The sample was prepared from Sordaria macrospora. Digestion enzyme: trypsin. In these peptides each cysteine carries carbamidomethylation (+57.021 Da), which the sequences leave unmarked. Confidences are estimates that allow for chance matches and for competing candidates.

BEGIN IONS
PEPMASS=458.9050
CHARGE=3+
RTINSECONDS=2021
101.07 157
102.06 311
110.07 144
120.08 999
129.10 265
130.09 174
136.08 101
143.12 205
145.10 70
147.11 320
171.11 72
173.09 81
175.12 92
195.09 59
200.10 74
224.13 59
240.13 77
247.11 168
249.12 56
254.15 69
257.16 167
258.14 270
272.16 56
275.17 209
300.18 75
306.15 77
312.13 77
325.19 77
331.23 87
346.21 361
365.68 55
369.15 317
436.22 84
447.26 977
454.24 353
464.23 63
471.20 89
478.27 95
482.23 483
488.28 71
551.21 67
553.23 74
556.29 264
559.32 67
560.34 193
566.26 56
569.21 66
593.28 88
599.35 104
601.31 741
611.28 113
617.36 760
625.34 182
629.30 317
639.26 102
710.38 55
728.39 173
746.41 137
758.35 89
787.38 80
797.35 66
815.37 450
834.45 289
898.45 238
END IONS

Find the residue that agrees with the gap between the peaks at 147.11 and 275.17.
Spacing 128.06 -> glutamine (Q), residue mass 128.06.

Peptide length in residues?
13 residues in total.

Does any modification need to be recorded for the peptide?
Modifications to report: none.

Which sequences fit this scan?
SSHGLFEGLTAQK
Match confidence: very high, 99%
Other possibilities: -

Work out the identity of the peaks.
imm(F) 120.08; y4 447.26; y6 617.36; a6 601.31; b5 482.23; b8 815.37; y3 346.21; a5 454.24; y1 147.11; b4 369.15; b6 629.30; imm(E) 102.06; y2-17 258.14; y1-18 129.10; y2 275.17; GL-28 internal 143.12; y5 560.34; y1-17 130.09; y7-18 728.39; y2-18 257.16; imm(Q) 101.07; imm(H) 110.07; y7 746.41; y6-18 599.35; b7 758.35; TA internal 173.09; a8 787.38; b3 312.13; b6-18^2 306.15; y6-18^2 300.18; AQ internal 200.10; GL internal 171.11; TA-28 internal 145.10; b5-18 464.23; y4^2 224.13; HG internal 195.09; y5-17^2 272.16

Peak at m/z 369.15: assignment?
The signal at m/z 369.15 is annotated b4: the first 4 residues (SSHG), charge 1+.

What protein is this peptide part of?
Conidiation-specific expression protein (SMACR_04887, A0A8S8ZHG7), residues 192 to 204.

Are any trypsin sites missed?
None.